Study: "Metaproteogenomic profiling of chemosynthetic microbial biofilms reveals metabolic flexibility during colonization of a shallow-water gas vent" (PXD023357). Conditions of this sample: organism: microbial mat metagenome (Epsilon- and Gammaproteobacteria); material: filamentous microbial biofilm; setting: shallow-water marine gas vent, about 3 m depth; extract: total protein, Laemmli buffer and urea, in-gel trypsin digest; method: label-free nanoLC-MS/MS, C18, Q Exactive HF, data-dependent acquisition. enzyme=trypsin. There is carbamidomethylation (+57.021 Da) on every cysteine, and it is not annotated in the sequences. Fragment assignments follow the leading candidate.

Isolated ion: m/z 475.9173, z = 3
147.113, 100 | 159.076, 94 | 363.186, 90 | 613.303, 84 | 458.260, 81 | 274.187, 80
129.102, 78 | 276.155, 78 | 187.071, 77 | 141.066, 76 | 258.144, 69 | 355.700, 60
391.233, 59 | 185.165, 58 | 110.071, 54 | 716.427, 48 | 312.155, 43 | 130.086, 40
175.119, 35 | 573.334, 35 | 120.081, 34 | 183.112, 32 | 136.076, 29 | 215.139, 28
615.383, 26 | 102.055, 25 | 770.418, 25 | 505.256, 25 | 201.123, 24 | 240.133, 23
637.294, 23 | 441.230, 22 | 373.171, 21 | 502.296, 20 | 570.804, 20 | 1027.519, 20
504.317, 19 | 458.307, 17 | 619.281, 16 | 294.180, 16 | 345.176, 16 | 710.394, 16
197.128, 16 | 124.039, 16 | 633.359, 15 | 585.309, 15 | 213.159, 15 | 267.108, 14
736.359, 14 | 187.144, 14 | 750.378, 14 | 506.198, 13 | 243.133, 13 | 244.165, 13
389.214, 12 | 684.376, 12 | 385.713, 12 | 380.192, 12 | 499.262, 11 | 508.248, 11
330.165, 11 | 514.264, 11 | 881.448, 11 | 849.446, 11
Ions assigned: none
Shortlist: unassigned
Observed mass: 1424.730 Da